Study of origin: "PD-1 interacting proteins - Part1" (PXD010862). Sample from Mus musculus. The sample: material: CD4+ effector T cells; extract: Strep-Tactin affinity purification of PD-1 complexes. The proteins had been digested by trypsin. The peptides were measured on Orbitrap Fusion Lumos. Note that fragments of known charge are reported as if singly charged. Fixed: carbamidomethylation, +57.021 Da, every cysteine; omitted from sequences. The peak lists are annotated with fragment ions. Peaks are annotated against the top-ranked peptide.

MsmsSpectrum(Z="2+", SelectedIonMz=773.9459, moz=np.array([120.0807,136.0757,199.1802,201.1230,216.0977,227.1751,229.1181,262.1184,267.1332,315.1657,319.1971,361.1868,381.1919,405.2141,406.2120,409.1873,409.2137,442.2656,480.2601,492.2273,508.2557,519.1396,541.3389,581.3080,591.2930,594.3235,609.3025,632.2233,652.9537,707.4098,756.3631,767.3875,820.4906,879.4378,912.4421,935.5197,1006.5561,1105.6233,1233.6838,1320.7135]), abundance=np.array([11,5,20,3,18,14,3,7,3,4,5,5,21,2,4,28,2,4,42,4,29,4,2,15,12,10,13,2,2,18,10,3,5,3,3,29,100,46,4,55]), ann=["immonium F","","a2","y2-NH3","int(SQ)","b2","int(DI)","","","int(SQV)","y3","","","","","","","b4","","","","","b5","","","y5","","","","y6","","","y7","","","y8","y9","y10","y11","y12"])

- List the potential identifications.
  LLSQVADILFQTAK [0.99]

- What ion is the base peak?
  Peak at m/z 1006.5561, assigned y9: the last 9 residues (ADILFQTAK), charge 1+.

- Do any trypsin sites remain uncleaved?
  Count: 0.

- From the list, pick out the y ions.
  y3, y5, y6, y7, y8, y9, y10, y11 and y12.

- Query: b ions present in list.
  b2, b4 and b5.